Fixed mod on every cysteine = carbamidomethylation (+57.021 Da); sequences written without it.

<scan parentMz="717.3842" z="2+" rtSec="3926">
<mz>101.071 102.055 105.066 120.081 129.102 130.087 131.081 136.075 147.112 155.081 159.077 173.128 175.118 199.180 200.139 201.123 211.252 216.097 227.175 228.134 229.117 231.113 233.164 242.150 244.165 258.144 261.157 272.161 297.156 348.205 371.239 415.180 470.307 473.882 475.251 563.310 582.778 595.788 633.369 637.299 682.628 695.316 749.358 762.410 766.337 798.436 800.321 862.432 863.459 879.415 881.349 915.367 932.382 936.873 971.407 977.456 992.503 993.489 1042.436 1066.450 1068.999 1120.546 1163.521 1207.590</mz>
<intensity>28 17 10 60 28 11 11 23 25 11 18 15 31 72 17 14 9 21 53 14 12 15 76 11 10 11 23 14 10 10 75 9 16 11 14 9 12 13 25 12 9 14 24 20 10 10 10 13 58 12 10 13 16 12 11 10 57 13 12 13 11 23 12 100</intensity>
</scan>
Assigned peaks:
mz,ion
175.118,y1 +R
371.239,y3 +PV
470.307,y4 +V
633.369,y5 +Y
762.410,y6 +Q[Deamidated]
863.459,y7 +T
992.503,y8 +E
1207.590,y10 +SQ
227.175,b2 +IL
595.788,y10-NH3^2
199.180,a2
173.128,int LS-CO
201.123,int LS
216.097,int SQ
101.071,immonium Q
102.055,immonium E
136.075,immonium Y
Peptide: ILSQETQ[Deamidated]YVPVR, probability 99%
Modified residues: deamidation on Q7; Elemental formula: C64H104N16O21; Precursor error: -1.6 ppm; Explained intensity: 47%; Taxon: Marchantia polymorpha; Measured neutral mass: 1432.754 Da; Order not fixed by the main ion series: S3-Q4, P10-V11

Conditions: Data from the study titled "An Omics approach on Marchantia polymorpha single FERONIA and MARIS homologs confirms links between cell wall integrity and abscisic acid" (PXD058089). The sample derives from Marchantia polymorpha. Sample details: run type: fraction series; material: thallus with rhizoids; pooled conditions: Tak-1, Tak-2, Mpfer-1, Mpmri-1; extract: strong cation exchange fractionation; fraction: SCX fraction 6. Cleaved with trypsin. Instrument used: Q Exactive Plus. Fragmentation used: HCD.